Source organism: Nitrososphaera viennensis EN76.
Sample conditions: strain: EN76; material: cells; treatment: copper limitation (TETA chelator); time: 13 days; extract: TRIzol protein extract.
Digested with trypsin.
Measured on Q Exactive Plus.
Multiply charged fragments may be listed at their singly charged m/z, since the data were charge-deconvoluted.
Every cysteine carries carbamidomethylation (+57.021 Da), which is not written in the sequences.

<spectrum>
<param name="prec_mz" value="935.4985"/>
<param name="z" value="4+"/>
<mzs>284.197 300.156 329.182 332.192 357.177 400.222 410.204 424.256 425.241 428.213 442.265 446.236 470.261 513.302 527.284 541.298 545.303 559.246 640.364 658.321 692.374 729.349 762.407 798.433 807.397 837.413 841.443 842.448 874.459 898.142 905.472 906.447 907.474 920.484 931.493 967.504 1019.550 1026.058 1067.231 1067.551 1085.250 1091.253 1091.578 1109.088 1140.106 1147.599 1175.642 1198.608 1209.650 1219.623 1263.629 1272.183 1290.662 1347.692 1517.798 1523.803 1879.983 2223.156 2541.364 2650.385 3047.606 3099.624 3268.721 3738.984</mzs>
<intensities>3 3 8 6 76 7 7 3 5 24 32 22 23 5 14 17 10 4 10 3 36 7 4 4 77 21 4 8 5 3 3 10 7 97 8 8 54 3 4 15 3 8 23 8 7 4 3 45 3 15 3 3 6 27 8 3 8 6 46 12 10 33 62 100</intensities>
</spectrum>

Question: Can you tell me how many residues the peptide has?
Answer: 38 residues in total.

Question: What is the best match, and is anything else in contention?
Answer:
  LGADIAVNSGKGDPVQGVKDATKGLGAEAVIDFVNNAK, probability 0.99

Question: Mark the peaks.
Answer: precursor+ = 3738.98 | y(8)+ = 920.48 | y(7)+ = 807.40 | b(4)+ = 357.18 | y(9)+ = 1019.55 | y(25)+ = 2541.36 | b(13)+ = 1198.61 | y(6)+ = 692.37 | y(31)+ = 3099.62 | a(5)+ = 442.27 | y(13)+ = 1347.69 | b(5)+ = 470.26 | y(4)+ = 446.24 | b(6)+ = 541.30 | y(11)+ = 1219.62 | b(32)+ = 3047.61 | b(7)+ = 640.36 | y(5)+ = 545.30 | a(4)+ = 329.18 | y(15)+ = 1517.80 | y(22)++ = 1109.09 | b(24)++ = 1140.11 | b(29)+++ = 907.47 | int. GVKD = 400.22 | y(12)+ = 1290.66 | y(3)+ = 332.19 | a(6)+ = 513.30 | b(9)+ = 841.44 | int. IAV = 284.20 | int. ADI = 300.16

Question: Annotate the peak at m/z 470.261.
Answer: The signal at m/z 470.261 is annotated b(5)+: the first 5 residues (LGADI), charge 1+.

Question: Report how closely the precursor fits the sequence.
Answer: Referenced to the computed m/z of 935.4970, the error is +1.6 ppm.

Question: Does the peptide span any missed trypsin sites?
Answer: 3, namely after K11, K19 and K23.